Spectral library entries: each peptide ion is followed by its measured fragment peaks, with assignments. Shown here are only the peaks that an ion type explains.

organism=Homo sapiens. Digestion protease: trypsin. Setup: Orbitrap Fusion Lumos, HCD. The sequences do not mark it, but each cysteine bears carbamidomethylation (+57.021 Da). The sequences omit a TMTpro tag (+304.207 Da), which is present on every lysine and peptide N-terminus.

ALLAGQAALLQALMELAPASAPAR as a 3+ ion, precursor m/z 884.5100
175.118 8 y_1
186.087 10 int GQ
200.102 7 int QA
242.149 9 int LQ
257.123 13 int AGQ
313.186 12 int LQA
326.181 16 y_3-NH3
343.208 14 y_3
414.244 7 y_4
489.334 9 b_2
602.418 29 b_3
669.365 100 y_7
673.455 34 b_4
730.475 7 b_5
740.402 51 y_8
853.484 22 y_9
858.535 16 b_6
929.568 20 b_7
982.527 24 y_10
1000.606 40 b_8
1113.567 38 y_11
1113.690 32 b_9
1226.652 28 y_12
1226.775 11 b_10
1297.687 12 y_13
1425.747 12 y_14
Confidence in the match: confident, 99%

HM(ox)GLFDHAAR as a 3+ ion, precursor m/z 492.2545
120.080 8 imm(F)
175.118 36 y_1
221.639 34 b_1++
227.629 15 y_4++
246.155 8 y_2
253.092 8 int DH
295.157 32 b_2++
305.213 12 cleaved tag
317.192 24 y_3
323.668 59 b_3++
358.676 9 y_6++
414.277 23 a_1
437.224 8 y_4-NH3
442.272 61 b_1
454.250 100 y_4
470.922 31 precursor-CH4SO+++
569.277 38 y_5
582.331 16 b_3-CH4SO
716.345 71 y_6
829.428 11 y_7
886.449 43 y_8
969.486 32 y_9-CH4SO
Confidence in the match: confident, 99%